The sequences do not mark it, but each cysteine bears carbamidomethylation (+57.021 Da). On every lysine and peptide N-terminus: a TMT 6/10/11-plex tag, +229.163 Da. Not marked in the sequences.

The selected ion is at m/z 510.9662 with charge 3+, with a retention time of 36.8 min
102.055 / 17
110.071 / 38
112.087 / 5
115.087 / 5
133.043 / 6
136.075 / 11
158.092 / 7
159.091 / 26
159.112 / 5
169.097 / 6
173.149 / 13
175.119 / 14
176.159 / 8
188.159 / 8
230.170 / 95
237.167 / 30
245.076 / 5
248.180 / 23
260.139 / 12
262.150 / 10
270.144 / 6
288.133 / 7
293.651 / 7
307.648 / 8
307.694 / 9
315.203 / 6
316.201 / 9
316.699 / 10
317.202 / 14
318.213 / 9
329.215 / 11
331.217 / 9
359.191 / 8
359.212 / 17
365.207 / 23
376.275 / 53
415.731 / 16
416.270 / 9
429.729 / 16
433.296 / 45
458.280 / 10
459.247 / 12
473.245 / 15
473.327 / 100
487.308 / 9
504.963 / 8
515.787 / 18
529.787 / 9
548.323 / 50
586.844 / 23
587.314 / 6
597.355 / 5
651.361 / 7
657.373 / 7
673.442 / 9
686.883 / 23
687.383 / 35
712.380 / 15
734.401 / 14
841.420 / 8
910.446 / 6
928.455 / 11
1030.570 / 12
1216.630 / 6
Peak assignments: 376.275 = y1; 473.327 = y2; 237.167 = y2++; 673.442 = y4; 586.844 = y8++; 359.212 = b1; 458.280 = b2; 307.694 = b3++; 365.207 = b4++; 429.729 = b5++; 473.245 = b6++; 529.787 = b7++; 597.355 = b3-NH3; 712.380 = b4-NH3; 841.420 = b5-NH3; 928.455 = b6-NH3; 331.217 = a1; 504.963 = prec-H2O+++; 102.055 = imm E; 112.087 = imm R-NH3; 230.170 = tag ion
Likeliest peptide: EVRDESLPK (0.99)
Modifications: only the fixed ones; Calculated mass: 1529.8819 Da; Matched intensity: 46%; Bonds covered: 8 of 8; Source protein: Formin-binding protein 4 (Fnbp4, Q6ZQ03); Neutral mass: 1529.877 Da; Residues whose order the peaks leave open: none

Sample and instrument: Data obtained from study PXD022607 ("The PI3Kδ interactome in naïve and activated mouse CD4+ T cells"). This one is from Mus musculus. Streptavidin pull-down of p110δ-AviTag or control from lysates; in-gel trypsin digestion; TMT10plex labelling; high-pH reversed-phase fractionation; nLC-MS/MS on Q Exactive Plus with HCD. The sample: material: CD4+ T cell blasts; extract: streptavidin affinity purification; mixed: p110δ-AviTag vs control pull-down, unstimulated vs TCR-stimulated. The digest was prepared with trypsin. Spectra from Q Exactive Plus, fragmentation method HCD.